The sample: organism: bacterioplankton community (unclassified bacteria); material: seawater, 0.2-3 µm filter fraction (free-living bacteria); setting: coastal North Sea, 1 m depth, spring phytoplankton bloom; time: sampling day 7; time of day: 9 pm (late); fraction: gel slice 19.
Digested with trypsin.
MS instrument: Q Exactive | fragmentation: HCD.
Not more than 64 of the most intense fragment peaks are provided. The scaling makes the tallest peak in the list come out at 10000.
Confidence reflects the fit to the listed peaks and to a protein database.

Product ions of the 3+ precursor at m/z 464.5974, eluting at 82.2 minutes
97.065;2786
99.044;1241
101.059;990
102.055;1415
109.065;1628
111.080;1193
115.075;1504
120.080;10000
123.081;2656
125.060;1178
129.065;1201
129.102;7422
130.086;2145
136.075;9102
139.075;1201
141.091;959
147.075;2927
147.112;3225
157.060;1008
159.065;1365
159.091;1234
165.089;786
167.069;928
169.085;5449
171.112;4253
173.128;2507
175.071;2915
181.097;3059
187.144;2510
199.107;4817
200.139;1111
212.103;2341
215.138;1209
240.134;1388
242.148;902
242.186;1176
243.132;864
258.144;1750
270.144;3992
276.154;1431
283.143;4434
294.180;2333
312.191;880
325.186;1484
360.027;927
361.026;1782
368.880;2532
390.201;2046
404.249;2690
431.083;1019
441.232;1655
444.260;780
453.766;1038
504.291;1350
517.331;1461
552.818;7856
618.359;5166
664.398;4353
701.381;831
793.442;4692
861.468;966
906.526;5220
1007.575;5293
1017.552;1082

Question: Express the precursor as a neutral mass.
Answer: First m/z − 1.00728, then × 3: 1390.770 Da.

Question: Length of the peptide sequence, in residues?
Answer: Length: 12 residues.

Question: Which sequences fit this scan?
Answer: SSIPTIEFLKEK
Estimated confidence: almost certain, 99%

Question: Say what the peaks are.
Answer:
- immonium E, 102.055
- immonium F, 120.080
- y1-H2O+, 129.102
- y1-NH3+, 130.086
- a2+, 147.075
- y1+, 147.112
- b2-H2O+, 157.060
- b2+, 175.071
- y2-H2O+, 258.144
- b3-H2O+, 270.144
- y2+, 276.154
- internal-IPT-H2O, 294.180
- internal-IPT, 312.191
- y9+++, 368.880
- internal-IEF, 390.201
- y3+, 404.249
- internal-PTIE, 441.232
- y7++, 453.766
- y8++, 504.291
- y4+, 517.331
- y9++, 552.818
- y5+, 664.398
- internal-PTIEFL, 701.381
- y6+, 793.442
- y7+, 906.526
- y8+, 1007.575